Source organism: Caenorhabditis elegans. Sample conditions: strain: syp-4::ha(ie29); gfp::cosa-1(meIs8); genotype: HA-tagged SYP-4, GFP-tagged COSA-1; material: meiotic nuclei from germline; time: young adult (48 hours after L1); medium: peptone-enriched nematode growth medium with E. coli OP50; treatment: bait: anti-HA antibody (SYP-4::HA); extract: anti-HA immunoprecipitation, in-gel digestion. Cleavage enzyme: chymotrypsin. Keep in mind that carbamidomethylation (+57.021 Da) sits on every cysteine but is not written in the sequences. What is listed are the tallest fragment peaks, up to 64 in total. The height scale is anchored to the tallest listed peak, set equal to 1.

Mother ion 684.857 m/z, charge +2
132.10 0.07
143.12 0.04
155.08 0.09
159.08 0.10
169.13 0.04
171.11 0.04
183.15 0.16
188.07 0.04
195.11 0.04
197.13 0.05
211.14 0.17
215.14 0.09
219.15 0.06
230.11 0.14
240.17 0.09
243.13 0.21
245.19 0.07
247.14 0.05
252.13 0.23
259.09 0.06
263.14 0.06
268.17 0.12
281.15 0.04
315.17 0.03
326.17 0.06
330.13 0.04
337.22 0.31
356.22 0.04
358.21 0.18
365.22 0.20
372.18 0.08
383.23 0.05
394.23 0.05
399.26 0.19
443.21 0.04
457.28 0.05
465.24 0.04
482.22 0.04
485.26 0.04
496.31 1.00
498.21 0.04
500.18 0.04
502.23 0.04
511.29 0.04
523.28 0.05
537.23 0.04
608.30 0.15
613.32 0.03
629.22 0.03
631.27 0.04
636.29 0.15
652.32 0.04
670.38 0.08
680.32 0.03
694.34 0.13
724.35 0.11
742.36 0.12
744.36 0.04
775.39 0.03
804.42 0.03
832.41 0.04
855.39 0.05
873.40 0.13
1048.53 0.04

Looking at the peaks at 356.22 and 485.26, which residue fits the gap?
The peaks are 129.04 apart, matching glutamate (E) with residue mass 129.04.

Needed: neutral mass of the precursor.
Applying (m/z − 1.00728) × 2 yields 1367.699 Da.

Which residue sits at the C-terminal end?
Leucine or isoleucine, i.e. L/I.

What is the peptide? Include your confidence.
ELLEEAGMPPGIL
Est. probability: 99%

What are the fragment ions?
* 132.10 = y1
* 215.14 = a2
* 243.13 = b2
* 245.19 = y2
* 252.13 = internal PPG
* 268.17 = internal PGI
* 330.13 = internal EEA
* 356.22 = b3
* 365.22 = internal PPGI
* 372.18 = internal LEE
* 399.26 = y4
* 443.21 = internal LEEA
* 485.26 = b4
* 496.31 = y5
* 724.35 = b7-18
* 742.36 = b7
* 855.39 = b8-18
* 873.40 = b8

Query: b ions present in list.
b2, b3, b4, b7 and b8.